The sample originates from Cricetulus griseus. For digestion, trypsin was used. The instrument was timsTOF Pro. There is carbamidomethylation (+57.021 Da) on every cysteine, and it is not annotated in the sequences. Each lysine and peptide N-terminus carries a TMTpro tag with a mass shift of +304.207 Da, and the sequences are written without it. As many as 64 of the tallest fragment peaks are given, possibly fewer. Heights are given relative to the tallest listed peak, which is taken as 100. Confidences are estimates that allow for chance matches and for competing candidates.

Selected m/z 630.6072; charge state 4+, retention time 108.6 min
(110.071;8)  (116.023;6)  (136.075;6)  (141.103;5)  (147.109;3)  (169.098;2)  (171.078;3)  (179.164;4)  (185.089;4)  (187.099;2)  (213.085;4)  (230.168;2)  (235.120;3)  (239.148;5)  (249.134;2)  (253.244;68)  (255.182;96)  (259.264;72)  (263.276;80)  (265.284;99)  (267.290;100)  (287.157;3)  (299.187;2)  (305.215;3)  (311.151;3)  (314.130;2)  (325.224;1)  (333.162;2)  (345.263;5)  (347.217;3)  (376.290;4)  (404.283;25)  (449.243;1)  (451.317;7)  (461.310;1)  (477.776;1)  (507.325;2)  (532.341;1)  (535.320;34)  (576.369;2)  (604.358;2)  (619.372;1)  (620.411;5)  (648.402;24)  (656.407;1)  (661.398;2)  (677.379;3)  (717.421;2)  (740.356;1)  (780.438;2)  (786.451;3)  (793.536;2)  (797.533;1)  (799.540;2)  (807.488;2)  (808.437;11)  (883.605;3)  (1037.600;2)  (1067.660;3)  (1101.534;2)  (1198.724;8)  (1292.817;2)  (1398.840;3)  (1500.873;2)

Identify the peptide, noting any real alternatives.
1. VMICPDTSLEDAKK (very high)

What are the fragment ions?
451.317 -> y_1 | 1198.724 -> y_5 | 656.407 -> y_6++ | 1398.840 -> y_7 | 404.283 -> b_1 | 535.320 -> b_2 | 648.402 -> b_3 | 808.437 -> b_4 | 376.290 -> a_1 | 507.325 -> a_2 | 620.411 -> a_3 | 780.438 -> a_4 | 305.215 -> tag ion

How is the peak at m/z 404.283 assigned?
The annotation at m/z 404.283 is b_1, which stands for the first residue (V), charge 1+.

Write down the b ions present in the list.
b1, b2, b3 and b4.